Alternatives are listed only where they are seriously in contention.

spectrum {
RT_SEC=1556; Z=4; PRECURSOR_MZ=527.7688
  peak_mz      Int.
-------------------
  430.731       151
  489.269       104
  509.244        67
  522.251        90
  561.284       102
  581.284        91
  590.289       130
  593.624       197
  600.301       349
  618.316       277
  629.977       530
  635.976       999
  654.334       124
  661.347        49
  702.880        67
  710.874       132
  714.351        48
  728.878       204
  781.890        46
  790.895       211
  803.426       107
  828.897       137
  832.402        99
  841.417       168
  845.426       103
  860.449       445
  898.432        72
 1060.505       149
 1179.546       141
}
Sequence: ALQNTC(cam)LKTW(diox)GGKEENVK (85%)
PTMs: carbamidomethylation on C6 and dioxidation on W10
Molecular formula: C89H146N26O31S
Calculated monoisotopic mass: 2107.0368 Da
Backbone bonds with an ion: 10 of 17
Protein: Fructose-bisphosphate aldolase 1, chloroplastic (FBA1, Q9SJU4)
Residues: 341-358
Marked peaks: y8+ at 860.449, y5-H2O+ at 600.301, y5+ at 618.316, y13++ at 790.895, y14++ at 841.417, y8++ at 430.731, y9-H2O+ at 1060.505, y10+ at 1179.546, y12++ at 710.874, y10++ at 590.289, y11++ at 654.334, y7+ at 803.426, y4+ at 489.269, y14+++ at 561.284, y14-H2O++ at 832.402, y10-H2O++ at 581.284, y15++ at 898.432, y13-H2O++ at 781.890

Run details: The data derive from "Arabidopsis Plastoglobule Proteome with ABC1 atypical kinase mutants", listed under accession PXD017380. Sample from Arabidopsis thaliana. Experimental condition: strain: Col-0; time: 2.5 weeks growth; medium: soil, 16 hour photoperiod. Digestion of the proteins employed trypsin. The mass spectrometer was Q Exactive.